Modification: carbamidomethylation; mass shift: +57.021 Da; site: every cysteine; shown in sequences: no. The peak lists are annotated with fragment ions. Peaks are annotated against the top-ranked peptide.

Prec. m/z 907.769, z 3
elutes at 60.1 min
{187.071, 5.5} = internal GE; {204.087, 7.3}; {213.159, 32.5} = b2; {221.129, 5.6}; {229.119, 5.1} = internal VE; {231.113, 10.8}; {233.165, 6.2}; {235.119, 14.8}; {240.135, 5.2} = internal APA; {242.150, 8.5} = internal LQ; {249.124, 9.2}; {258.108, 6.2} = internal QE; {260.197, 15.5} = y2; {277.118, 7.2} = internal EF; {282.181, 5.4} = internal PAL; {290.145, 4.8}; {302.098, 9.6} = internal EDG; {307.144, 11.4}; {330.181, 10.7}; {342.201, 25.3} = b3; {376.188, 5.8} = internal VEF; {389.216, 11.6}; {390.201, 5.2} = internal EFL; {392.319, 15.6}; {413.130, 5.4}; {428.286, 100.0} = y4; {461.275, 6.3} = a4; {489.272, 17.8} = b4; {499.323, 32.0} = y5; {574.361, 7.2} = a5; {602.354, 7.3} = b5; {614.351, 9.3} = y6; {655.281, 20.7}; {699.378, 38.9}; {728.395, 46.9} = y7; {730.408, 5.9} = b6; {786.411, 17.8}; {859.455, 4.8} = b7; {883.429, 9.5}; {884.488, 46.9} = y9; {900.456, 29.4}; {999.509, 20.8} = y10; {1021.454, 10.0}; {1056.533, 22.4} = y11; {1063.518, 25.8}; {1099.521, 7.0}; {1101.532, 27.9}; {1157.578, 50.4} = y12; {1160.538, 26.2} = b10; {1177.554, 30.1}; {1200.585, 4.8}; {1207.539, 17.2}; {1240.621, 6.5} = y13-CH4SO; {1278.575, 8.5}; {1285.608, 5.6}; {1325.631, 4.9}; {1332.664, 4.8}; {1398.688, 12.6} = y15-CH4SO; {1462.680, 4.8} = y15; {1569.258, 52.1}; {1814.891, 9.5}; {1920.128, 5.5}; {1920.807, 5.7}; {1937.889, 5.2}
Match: IVEFLQEDGEVSAM[Oxidation]TGDGVNDAPALK
P(correct): 0.99
Modified residues: oxidation on M14
Theoretical neutral mass: 2720.2851 Da
Share of listed intensity explained: 55%
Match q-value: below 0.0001
Precursor neutral mass: 2720.285 Da
Stretches of unproven order: I1-V2, D8-E10, S12-M14, G18-V19, P23-A24, L25-K26
Probable co-eluting peptide: FTVVPHQYEPSLFNYNSPNVVDR (3+), giving b2 at 249.124, y2 at 290.145, y3 at 389.216, y6 at 699.378, y7 at 786.411, y8 at 900.456, y9 at 1063.518, b9 at 1101.532, y10 at 1177.554

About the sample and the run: The sample derives from Schistosoma mansoni. The sample: material: esophageal fragment; time: adult, 45 days after mouse infection. The digest was prepared with trypsin.